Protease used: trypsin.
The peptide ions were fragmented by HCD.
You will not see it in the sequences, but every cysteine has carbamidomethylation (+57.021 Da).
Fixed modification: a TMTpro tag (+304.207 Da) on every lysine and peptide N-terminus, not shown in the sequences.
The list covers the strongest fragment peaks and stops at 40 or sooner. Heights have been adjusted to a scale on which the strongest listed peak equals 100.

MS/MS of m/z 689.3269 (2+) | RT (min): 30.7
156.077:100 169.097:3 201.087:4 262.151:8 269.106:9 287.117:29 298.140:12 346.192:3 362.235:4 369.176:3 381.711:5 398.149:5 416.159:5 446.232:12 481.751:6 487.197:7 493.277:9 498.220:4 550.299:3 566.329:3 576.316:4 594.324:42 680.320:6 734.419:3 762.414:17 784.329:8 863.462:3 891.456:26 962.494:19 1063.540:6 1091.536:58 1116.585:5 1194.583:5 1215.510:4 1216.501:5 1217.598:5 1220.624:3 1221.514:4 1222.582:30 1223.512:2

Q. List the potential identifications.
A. GMTPAEAEMH
Confidence: confident, 99%

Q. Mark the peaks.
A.
156.077 y1
169.097 int(PA)
201.087 int(AE)
269.106 y2-18
287.117 y2
298.140 int(PAE)
362.235 b1
369.176 int(PAEA)
398.149 y3-18
416.159 y3
487.197 y4
493.277 b2
498.220 int(PAEAE)
566.329 a3
576.316 b3-18
594.324 b3
680.320 prec-18^2
734.419 a5
762.414 b5
784.329 y7
863.462 a6
891.456 b6
962.494 b7
1063.540 a8
1091.536 b8
1194.583 a9
1222.582 b9

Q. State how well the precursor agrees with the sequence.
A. With a calculated m/z of 689.3267, the error comes to +0.2 ppm.

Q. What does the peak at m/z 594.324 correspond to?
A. Identity of m/z 594.324: b3 - the first 3 residues (GMT), charge 1+.